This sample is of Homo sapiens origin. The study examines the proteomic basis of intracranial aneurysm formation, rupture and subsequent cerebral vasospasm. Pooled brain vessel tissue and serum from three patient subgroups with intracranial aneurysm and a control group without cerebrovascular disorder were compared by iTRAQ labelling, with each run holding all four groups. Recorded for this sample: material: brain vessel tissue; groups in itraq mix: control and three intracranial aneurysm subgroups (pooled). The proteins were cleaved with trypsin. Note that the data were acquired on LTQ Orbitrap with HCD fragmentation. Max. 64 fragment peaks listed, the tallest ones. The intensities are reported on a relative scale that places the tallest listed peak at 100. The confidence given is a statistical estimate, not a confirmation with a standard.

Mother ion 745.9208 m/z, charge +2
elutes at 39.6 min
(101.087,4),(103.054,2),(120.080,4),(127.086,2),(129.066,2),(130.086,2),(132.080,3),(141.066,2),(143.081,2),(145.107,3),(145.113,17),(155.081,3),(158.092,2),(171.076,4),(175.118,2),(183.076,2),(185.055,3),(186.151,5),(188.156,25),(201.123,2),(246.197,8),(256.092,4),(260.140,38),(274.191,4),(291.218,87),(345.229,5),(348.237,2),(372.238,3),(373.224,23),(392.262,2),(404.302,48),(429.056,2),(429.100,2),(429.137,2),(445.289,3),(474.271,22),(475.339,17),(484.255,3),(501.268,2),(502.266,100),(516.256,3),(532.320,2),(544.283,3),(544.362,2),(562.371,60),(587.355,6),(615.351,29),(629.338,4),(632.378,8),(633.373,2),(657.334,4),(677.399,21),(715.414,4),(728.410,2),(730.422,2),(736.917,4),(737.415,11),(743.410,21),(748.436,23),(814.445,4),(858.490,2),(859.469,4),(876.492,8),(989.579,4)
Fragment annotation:
| m/z | ion |
|---|---|
| 260.140 | b1 |
| 274.191 | y1-NH3 |
| 291.218 | y1 |
| 345.229 | a2 |
| 373.224 | b2 |
| 404.302 | y2 |
| 474.271 | a3 |
| 475.339 | y3 |
| 484.255 | b3-H2O |
| 502.266 | b3 |
| 544.362 | y4-H2O |
| 562.371 | y4 |
| 587.355 | a4 |
| 615.351 | b4 |
| 677.399 | y5 |
| 715.414 | a5 |
| 730.422 | y6-H2O |
| 736.917 | prec-H2O^2 |
| 737.415 | prec-NH3^2 |
| 743.410 | b5 |
| 748.436 | y6 |
| 814.445 | b6 |
| 858.490 | y7-H2O |
| 859.469 | y7-NH3 |
| 876.492 | y7 |
| 989.579 | y8 |
Best match: [iTRAQ4plex]-DLELQADSAIK[iTRAQ4plex]
Chance of being right: 0.99
PTMs: an iTRAQ 4-plex tag on the N-terminus and an iTRAQ 4-plex tag on K11 | Chemical formula: C59[13C]6H111N15[15N]2O22 | Monoisotopic mass: 1489.8232 Da | Precursor error: +2.6 ppm | Cleavages seen: 10 of 10 | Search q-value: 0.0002 | Neutral mass: 1489.827 Da | Order not fixed by the main ion series: none